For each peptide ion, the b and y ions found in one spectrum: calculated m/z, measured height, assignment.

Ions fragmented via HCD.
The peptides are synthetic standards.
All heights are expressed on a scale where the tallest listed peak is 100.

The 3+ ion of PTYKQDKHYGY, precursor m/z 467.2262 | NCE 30
182.081 36 y1+
199.108 21 b2+
239.103 36 y2+
334.164 4 y5++
367.179 5 b6++
402.166 15 y3+
431.227 7 b7++
490.266 6 b4+
499.756 6 b8++
519.754 34 y8++
539.225 16 y4+
581.288 7 b9++
601.285 55 y9++
609.799 17 b10++
618.325 13 b5+
651.809 100 y10++
667.320 16 y5+
733.352 12 b6+
782.347 19 y6+
861.446 6 b7+
910.405 14 y7+
1038.500 10 y8+

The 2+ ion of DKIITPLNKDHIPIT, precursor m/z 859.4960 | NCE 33
233.150 13 y2+
244.129 60 b2+
330.202 100 y3+
357.213 71 b3+
443.286 7 y4+
470.297 26 b4+
571.345 16 b5+
574.327 3 y10++
580.345 6 y5+
624.851 4 y11++
638.356 12 b11++
668.398 1 b6+
681.393 10 y12++
694.898 9 b12++
743.425 4 b13++
781.482 2 b7+
799.967 3 b14++
823.467 3 y7+
895.525 3 b8+
937.510 2 y8+
1023.620 2 b9+
1050.594 1 y9+
1138.647 4 b10+
1147.647 21 y10+
1248.695 10 y11+
1275.706 11 b11+
1361.779 8 y12+
1388.790 25 b12+

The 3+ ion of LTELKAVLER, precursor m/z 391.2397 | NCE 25
175.119 13 y1+
215.139 15 b2+
294.179 6 y5++
304.162 7 y2+
344.182 6 b3+
358.227 17 y6++
414.769 21 y7++
417.246 23 y3+
479.290 19 y8++
516.314 18 y4+
529.814 100 y9++
585.361 5 b5+
587.351 45 y5+
656.398 2 b6+
715.446 21 y6+
755.466 2 b7+
828.530 10 y7+